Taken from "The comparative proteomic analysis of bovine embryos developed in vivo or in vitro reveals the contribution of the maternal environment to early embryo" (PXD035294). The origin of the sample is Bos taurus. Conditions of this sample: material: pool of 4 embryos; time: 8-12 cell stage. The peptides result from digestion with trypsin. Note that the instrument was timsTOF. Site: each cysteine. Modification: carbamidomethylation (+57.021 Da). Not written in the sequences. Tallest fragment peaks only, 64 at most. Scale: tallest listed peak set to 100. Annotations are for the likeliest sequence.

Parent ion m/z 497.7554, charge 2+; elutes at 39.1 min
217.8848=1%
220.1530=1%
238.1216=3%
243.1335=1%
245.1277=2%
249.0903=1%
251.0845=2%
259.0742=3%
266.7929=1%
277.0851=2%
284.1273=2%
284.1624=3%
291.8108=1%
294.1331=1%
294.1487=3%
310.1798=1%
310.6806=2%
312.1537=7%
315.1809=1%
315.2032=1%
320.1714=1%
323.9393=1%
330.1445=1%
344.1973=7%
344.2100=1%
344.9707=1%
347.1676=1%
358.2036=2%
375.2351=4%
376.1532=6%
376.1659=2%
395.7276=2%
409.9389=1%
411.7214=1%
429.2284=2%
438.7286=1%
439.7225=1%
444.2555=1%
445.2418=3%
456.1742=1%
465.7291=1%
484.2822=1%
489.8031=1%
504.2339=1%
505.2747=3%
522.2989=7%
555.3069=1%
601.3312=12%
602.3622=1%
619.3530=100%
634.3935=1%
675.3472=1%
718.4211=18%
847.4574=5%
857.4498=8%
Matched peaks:
| m/z | ion |
|---|---|
| 375.2351 | y3 |
| 522.2989 | y4 |
| 619.3530 | y5 |
| 310.1798 | y5++ |
| 718.4211 | y6 |
| 847.4574 | y7 |
| 277.0851 | b2 |
| 376.1532 | b3 |
| 358.2036 | y3-NH3 |
| 505.2747 | y4-NH3 |
| 601.3312 | y5-H2O |
| 259.0742 | b2-H2O |
| 312.1537 | b3-CH4SO |
| 249.0903 | a2 |
| 245.1277 | PF internal |
| 344.1973 | VPF internal |
| 445.2418 | PFVT internal |
Matches: {"M[Oxidation]EVPFVTR": "secure, 99%"}
PTMs: oxidation on M1
Calculated monoisotopic mass: 993.4954 Da
Precursor error: +0.9 ppm
Bonds covered: 5 of 7
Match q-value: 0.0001
Protein's organism: Bos taurus
Neutral mass: 993.496 Da
Order not fixed by the main ion series: V6-R8